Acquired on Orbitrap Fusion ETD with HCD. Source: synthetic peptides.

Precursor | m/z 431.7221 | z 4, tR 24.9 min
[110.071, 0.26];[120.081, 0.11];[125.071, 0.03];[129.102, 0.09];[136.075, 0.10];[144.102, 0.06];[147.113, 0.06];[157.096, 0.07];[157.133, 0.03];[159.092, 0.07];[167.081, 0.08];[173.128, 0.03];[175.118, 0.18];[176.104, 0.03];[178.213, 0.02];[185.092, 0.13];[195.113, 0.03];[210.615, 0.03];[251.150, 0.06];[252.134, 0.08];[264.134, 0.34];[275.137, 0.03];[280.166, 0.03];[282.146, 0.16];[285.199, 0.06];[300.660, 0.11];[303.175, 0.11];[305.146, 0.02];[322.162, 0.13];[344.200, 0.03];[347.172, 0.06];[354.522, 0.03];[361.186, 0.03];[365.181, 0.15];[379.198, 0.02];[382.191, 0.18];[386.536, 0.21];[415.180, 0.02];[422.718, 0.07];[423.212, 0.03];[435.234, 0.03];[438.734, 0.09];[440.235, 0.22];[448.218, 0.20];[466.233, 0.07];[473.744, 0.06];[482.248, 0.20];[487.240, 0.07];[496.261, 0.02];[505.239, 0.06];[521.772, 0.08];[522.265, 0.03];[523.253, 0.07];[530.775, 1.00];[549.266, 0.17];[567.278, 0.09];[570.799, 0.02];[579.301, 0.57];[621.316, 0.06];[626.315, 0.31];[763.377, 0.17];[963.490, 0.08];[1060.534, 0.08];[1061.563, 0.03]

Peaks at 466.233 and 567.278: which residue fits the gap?
Difference 101.045, in line with threonine (T) (residue mass 101.048).

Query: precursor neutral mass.
In daltons, 1722.859, from (m/z − 1.00728) × 4.

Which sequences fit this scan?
{"PSPPSTPPSLHWHQR": "very high, 99%"}

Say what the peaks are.
110.071 (imm. H) | 157.096 (a2) | 159.092 (imm. W) | 167.081 (b2-H2O) | 175.118 (y1) | 185.092 (b2) | 195.113 (internal-PP) | 251.150 (internal-LH) | 264.134 (b3-H2O) | 282.146 (b3) | 303.175 (y2) | 305.146 (y4-NH3++) | 361.186 (b4-H2O) | 379.198 (b4) | 382.191 (y5++) | 386.536 (y9+++) | 423.212 (y3-NH3) | 435.234 (internal-PSLH) | 438.734 (y6++) | 440.235 (y3) | 448.218 (b5-H2O) | 466.233 (b5) | 482.248 (y7++) | 521.772 (y8-H2O++) | 522.265 (y8-NH3++) | 530.775 (y8++) | 549.266 (b6-H2O) | 567.278 (b6) | 579.301 (y9++) | 621.316 (y10-NH3++) | 626.315 (y4) | 763.377 (y5) | 963.490 (y7) | 1060.534 (y8)

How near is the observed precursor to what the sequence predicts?
The error is +0.1 ppm, given a calculated m/z of 431.7220.